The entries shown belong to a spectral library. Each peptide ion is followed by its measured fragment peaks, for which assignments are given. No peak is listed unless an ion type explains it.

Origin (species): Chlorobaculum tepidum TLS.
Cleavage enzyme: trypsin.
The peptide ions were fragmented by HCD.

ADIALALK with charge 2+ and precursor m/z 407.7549
187.071	40	b2
242.186	14	y2-H2O
256.165	77	int. ALA
260.197	66	y2
298.212	35	int. IAL
300.155	41	b3
331.234	50	y3
369.250	32	int. IALA
371.192	12	b4
413.239	12	int. DIAL
444.318	47	y4
484.276	9	b5
515.355	100	y5
628.439	45	y6
743.466	22	y7
Match probability: 99%

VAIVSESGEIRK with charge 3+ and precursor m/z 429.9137
185.128	24	int. AI
185.165	34	int. IV-CO
187.071	3	int. GE
187.107	7	int. VS
189.087	11	int. SE-CO
199.071	3	int. SE-H2O
213.160	12	int. IV
217.082	10	int. SE
274.102	3	int. ESG
284.196	5	b3
303.213	3	y2
304.114	3	int. SES
345.201	10	y6 2+
399.271	3	y3-NH3
400.717	4	y7-H2O 2+
409.722	3	y7 2+
416.298	13	y3
444.233	6	y8-H2O 2+
453.238	20	y8 2+
502.772	12	y9 2+
545.339	3	y4
559.312	3	y10 2+
602.362	19	y5
689.394	51	y6
800.426	5	y7-H2O
818.436	24	y7
887.457	4	y8-H2O
905.468	100	y8
986.528	3	y9-H2O
1004.536	32	y9
Match probability: 99%

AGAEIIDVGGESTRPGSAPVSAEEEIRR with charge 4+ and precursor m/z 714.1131
187.107	23	int. VS
197.128	11	int. PV
200.103	27	b3
201.087	17	int. AE
201.123	6	int. ID-CO
215.139	12	int. EI-CO
222.655	7	y3 2+
229.118	12	int. ID
243.134	8	int. EI
258.108	15	int. GAE
301.150	11	a4
314.171	9	int. AEI
329.145	41	b4
342.202	10	int. IID
351.699	10	y5 2+
371.192	8	int. GAEI
414.234	14	a5
442.230	15	b5
495.255	6	y8 2+
593.315	9	y10 2+
614.654	10	y17 3+
676.673	7	y19 3+
695.681	56	y20 3+
728.705	73	y21 3+
749.385	25	y14 2+
767.047	92	y22 3+
804.742	100	y23 3+
842.436	41	y24 3+
885.448	6	y25 3+
912.966	9	y17-NH3 2+
1034.508	16	y20-NH3 2+
1043.021	24	y20 2+
1084.040	8	y21-NH3 2+
1141.559	8	y22-NH3 2+
1150.062	9	y22 2+
1150.562	15	y22 2+ 13C
Match probability: 99%